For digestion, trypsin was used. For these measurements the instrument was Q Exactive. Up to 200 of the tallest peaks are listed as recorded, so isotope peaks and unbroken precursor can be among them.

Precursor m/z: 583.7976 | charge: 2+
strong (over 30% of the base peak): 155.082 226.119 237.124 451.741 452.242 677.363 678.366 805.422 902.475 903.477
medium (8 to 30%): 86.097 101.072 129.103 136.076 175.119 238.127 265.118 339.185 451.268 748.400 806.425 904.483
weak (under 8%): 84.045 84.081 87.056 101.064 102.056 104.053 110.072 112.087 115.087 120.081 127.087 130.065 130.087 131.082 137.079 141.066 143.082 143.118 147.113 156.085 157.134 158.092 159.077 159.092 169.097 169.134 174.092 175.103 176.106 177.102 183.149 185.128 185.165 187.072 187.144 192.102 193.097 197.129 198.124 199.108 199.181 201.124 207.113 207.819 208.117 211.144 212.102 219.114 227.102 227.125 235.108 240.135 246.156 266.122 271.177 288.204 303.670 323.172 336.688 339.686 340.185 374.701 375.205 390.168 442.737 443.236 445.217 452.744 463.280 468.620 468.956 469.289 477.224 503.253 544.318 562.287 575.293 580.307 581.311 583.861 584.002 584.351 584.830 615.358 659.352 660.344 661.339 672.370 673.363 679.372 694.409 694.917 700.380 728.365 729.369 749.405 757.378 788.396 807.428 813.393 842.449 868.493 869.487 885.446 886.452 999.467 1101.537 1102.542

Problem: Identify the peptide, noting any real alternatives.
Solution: TYPGAPEYLR, 0.99

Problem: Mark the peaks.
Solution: 84.045 Imm-E-H2O, 86.097 Imm-L/I, 102.056 Imm-E, 112.087 Imm-R-NH3, 127.087 internal PG-CO, 136.076 Imm-Y, 137.079 Imm-Y+i, 155.082 internal PG, 156.085 internal PG+i, 158.092 y1-NH3, 169.097 internal AP, 175.119 y1, 199.108 internal PE-CO, 226.119 internal PGA, 227.102 internal PE, 227.125 internal PGA+i, 237.124 a2, 238.127 a2+i, 265.118 b2, 266.122 b2+i, 271.177 y2-NH3, 288.204 y2, 323.172 internal PGAP, 339.185 y5^2, 339.686 y5^2+i, 340.185 y5^2+2i, 374.701 y6^2, 375.205 y6^2+i, 390.168 internal PEY, 442.737 y8-H2O^2, 443.236 y8-H2O^2+i, 451.268 y3, 451.741 y8^2, 452.242 y8^2+i, 452.744 y8^2+2i, 503.253 internal PEYL, 580.307 y4, 581.311 y4+i, 659.352 y5-H2O, 677.363 y5, 678.366 y5+i, 679.372 y5+2i, 748.400 y6, 749.405 y6+i, 788.396 y7-NH3, 805.422 y7, 806.425 y7+i, 807.428 y7+2i, 885.446 y8-NH3, 886.452 y8-NH3+i, 902.475 y8, 903.477 y8+i, 904.483 y8+2i